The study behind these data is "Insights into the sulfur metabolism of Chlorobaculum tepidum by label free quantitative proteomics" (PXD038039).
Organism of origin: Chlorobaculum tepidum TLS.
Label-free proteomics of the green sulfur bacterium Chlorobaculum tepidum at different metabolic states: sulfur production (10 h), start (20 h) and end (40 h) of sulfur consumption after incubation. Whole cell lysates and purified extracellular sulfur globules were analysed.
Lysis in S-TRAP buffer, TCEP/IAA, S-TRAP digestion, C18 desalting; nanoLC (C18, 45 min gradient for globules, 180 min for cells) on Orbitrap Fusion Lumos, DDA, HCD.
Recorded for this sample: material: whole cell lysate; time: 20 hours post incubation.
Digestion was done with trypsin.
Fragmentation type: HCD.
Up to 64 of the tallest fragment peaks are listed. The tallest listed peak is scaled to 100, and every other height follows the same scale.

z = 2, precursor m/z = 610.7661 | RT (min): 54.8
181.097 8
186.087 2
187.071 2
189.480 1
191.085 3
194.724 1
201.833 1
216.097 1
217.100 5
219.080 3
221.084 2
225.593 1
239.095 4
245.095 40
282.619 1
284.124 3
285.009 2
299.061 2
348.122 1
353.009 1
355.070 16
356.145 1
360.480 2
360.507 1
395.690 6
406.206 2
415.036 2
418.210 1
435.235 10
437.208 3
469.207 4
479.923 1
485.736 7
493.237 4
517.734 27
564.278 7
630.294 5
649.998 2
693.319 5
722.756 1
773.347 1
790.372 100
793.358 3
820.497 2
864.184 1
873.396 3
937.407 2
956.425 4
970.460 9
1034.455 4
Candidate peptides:
* GEPM[+15.9949]PEEPYR (confidence 0.99)
Calculated mass: 1219.5179 Da
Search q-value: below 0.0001
Precursor neutral mass: 1219.518 Da
Assigned peaks:
  187.071 b2
  217.100 int PM[+15.9949]-CO
  245.095 int PM[+15.9949]
  284.124 b3
  356.145 int PEE
  395.690 y6^2+
  418.210 y3-NH3
  435.235 y3
  437.208 y7-CH4SO^2+
  469.207 y7^2+
  485.736 y8-CH4SO^2+
  517.734 y8^2+
  564.278 y4
  693.319 y5
  773.347 y6-NH3
  790.372 y6
  937.407 y7
  970.460 y8-CH4SO
  1034.455 y8
Probably mixed in: M[+15.9949]AEGQTEIYYHSGSSR, charge 3, m/z 611.27; its peaks: b2 219.080, b3 348.122, y4 406.206, y5 493.237, y6 630.294, y7 793.358, y8 956.425